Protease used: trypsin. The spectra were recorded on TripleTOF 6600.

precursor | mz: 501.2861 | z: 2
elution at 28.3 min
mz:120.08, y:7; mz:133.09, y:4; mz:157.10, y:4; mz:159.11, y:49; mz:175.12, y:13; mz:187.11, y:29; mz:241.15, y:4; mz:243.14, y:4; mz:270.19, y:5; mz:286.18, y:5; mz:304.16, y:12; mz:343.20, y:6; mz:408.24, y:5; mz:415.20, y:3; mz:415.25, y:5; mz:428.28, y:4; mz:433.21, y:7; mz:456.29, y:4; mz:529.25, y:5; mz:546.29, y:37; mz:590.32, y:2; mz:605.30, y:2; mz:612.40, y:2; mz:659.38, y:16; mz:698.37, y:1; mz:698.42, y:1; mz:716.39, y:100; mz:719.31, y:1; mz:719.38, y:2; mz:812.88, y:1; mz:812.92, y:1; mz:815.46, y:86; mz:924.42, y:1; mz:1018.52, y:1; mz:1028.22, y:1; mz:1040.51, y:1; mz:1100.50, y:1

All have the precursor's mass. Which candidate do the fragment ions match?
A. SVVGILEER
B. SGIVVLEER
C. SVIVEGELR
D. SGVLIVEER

Final answer: A, SVVGILEER. The b and y ions that match come to 13 for A, 6 for B, 4 for C and 4 for D.

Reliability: almost certain
What each peak is: 716.39 = y6; 815.46 = y7; 159.11 = a2; 546.29 = y4; 187.11 = b2; 659.38 = y5; 175.12 = y1; 304.16 = y2; 433.21 = y3; 343.20 = b4; 286.18 = b3; 408.24 = y7++; 529.25 = y4-NH3; 157.10 = int. VG; 243.14 = int. LE; 456.29 = b5; 698.42 = b7